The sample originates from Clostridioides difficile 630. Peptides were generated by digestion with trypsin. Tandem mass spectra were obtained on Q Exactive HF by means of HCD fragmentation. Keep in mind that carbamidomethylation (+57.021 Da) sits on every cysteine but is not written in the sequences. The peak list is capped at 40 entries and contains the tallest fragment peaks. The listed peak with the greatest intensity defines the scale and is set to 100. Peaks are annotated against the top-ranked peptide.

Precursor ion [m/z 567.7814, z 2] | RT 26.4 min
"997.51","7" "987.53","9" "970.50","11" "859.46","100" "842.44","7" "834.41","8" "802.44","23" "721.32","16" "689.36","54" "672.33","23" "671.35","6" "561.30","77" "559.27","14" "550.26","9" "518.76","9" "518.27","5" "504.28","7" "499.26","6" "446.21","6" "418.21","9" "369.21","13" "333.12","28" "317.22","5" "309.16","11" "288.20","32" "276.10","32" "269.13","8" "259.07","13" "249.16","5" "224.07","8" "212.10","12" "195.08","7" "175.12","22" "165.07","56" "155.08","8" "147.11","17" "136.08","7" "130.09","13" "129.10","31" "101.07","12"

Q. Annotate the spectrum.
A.
175.12	y1
288.20	y2
504.28	y4
561.30	y5
689.36	y6
802.44	y7
859.46	y8
987.53	y9
276.10	b2
333.12	b3
446.21	b4
671.35	y6-H2O
672.33	y6-NH3
842.44	y8-NH3
970.50	y9-NH3
212.10	b2-CH4SO
259.07	b2-NH3
269.13	b3-CH4SO
418.21	a4
559.27	prec-NH3^2
101.07	imm(Q)

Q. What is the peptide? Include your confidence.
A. {"M(ox)QGLQGSEIR": "99%"}

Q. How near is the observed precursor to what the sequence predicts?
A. Computed m/z 567.7822, giving -1.5 ppm error.

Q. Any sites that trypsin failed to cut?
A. No missed cleavages.